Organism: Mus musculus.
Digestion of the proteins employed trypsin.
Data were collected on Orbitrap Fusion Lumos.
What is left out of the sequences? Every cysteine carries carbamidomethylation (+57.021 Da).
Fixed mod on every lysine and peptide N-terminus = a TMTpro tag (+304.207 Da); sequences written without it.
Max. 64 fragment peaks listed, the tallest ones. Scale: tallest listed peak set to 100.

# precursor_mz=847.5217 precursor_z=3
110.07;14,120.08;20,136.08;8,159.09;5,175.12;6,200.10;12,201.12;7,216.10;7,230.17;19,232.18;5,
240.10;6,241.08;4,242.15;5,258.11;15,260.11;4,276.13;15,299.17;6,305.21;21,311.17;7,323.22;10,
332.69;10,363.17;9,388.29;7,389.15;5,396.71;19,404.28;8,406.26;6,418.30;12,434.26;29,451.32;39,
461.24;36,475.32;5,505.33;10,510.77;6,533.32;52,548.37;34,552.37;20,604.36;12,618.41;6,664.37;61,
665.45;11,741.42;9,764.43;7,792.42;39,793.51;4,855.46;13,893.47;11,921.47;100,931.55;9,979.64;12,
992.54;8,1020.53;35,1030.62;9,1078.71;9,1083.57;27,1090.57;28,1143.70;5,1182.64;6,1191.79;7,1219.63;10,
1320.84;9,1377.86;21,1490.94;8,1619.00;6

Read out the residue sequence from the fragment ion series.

The precursor at m/z 847.5217 with charge 3+ has a neutral mass of 2539.543 Da.

y series, read from the C-terminus, beginning at water plus a proton (19.018):
y1 451.32: +432.30 = K(+304.21)
y2 552.37: +101.05 = T
y3 665.45: +113.08 = L/I
y4 793.51: +128.06 = Q
Subtract the last y ion from the whole peptide (MH+): 1747.04 = a gap, left open

b series | from N-terminus | start H+ (1.007):
b1 418.30: +417.29 = L/I with the terminal +304.21
b3 979.64: +561.34 = a gap consistent with E + K(+304.21)
b4 1078.71: +99.07 = V
b5 1191.79: +113.08 = L/I
b6 1320.84: +129.05 = E
b7 1377.86: +57.02 = G
b8 1490.94: +113.08 = L/I
b9 1619.00: +128.06 = Q

Between the cleavages of b 1619.00 and y 793.51, by the precursor mass: 129.05 = E

The steps fix L<gap 561.34>VLEGLQEQLTK, where a mass stands for residues that they leave open. Read L as L or I.

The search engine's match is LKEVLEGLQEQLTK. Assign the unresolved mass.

561.34 Da is K[TMTpro]E, whose residues add up to 561.345.
Its calculated mass is 2539.541 Da, and the precursor gives 2539.543.

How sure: confident
Annotated peaks: y1 451.32; y2 552.37; y3 665.45; y4 793.51; b1 418.30; b3 979.64; b4 1078.71; b5 1191.79; b6 1320.84; b7 1377.86; b8 1490.94; b9 1619.00; whole tag 305.21